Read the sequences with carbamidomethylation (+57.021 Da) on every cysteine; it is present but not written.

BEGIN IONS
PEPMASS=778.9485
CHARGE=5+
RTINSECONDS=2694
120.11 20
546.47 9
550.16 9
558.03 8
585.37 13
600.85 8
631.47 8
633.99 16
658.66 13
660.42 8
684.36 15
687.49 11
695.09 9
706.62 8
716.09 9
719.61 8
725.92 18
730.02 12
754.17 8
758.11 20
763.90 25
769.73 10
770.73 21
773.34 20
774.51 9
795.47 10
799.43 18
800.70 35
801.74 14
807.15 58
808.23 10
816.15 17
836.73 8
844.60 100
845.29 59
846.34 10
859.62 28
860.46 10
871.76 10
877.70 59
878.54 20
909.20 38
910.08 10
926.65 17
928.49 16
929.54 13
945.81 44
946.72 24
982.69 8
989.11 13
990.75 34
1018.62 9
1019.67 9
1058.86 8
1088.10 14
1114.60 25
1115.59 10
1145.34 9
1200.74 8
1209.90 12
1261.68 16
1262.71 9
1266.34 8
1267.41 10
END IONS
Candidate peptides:
1) VAREEVDEEGFVIEDGHYVSGSEHEGREESTCPR: confident, 99%
Explained intensity: 56%
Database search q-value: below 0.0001
Protein: Transmembrane protein (TGME49_311230, A0A125YPQ0)
Taxon: Toxoplasma gondii
Neutral mass: 3889.706 Da
Peak assignments:
- 844.60: y22+++
- 877.70: y23+++
- 807.15: y21+++
- 945.81: y25+++
- 909.20: y16++
- 990.75: y17++
- 859.62: b15++ or y15++
- 763.90: y20+++
- 1114.60: b10
- 120.11: immonium F
- 799.43: b7
- 816.15: y14++
- 926.65: y24+++
- 928.49: b8
- 1261.68: b11
- 684.36: b6
- 585.37: b5
- 1209.90: y21++
- 1115.59: b10 M+1
- 1262.71: b11 M+1
- 546.47: y9++
- 1145.34: y20++
- 706.62: y18+++
- 558.03: b10++
- 631.47: b11++
- 1200.74: y21-H2O++
- 1266.34: y22++
- 1058.86: y18++

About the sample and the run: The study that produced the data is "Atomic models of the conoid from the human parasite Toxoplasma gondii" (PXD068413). Organism of origin: Toxoplasma gondii. Cryo-EM structures of the Toxoplasma gondii conoid complexes were determined and conoid proteins identified. Proteomics of isolated conoid preparations (gel-separated, pooled sections) supported protein identification; a single run is deposited. Digestion enzyme: trypsin. The instrument in this experiment was Orbitrap Eclipse. Low-resolution MS/MS; allow 0.5 m/z on fragment masses.